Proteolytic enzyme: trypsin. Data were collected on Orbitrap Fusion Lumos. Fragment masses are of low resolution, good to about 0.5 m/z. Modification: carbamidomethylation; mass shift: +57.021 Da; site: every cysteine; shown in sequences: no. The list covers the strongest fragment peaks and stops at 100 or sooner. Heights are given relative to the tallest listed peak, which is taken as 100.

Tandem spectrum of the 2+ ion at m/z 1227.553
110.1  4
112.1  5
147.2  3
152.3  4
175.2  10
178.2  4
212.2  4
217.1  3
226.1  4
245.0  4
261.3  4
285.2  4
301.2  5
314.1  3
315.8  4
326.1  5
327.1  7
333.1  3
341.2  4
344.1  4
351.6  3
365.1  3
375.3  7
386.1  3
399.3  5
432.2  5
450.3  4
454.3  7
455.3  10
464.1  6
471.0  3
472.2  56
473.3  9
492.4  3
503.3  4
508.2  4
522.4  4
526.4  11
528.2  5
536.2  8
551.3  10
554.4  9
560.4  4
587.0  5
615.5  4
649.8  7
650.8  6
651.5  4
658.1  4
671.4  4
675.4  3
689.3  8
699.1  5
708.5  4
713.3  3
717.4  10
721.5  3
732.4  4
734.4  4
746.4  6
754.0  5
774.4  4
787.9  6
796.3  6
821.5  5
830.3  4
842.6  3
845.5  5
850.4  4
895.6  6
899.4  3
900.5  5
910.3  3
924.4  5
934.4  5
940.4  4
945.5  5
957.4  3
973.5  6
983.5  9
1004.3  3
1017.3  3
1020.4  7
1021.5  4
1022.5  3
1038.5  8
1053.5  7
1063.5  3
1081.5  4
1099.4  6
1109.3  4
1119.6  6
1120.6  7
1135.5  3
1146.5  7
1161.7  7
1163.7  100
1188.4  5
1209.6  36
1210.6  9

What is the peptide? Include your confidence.
LMATHYQQTNLDSYNSDPNNK (0.99)

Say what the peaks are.
imm. H 110.1, y1 147.2, a2 217.1, y2 261.3, y3 375.3, b4-H2O 399.3, y4-H2O 454.3, y4-NH3 455.3, y4 472.2, y4 isotope 473.3, a5 526.4, b5-H2O 536.2, b5 554.4, a6 689.3, b6 717.4, b7 845.5, a8 945.5, b8 973.5, y9 1038.5, y10-H2O 1135.5

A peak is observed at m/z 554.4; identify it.
The peak at m/z 554.4 belongs to b5, i.e. the first 5 residues (LMATH), charge 1+.